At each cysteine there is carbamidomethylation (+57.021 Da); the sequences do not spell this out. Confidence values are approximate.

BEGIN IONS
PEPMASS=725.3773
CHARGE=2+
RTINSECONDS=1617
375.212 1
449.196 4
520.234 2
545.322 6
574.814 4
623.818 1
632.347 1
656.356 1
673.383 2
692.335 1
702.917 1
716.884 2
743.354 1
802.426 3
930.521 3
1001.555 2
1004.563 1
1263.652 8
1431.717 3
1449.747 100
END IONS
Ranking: {"SVDFAKEQGLEVK": 0.99}
Chemical formula: C64H104N16O22 | Calculated mass: 1448.7511 Da | Mass error: -7.6 ppm | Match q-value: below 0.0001
Peak annotations: 1449.747 = precursor; 1263.652 = y11; 545.322 = y5; 449.196 = b4; 574.814 = y10²⁺; 802.426 = y7; 930.521 = y8; 673.383 = y6; 520.234 = b5; 1001.555 = y9; 623.818 = y11-NH3²⁺; 656.356 = y6-NH3

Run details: Protease used: trypsin.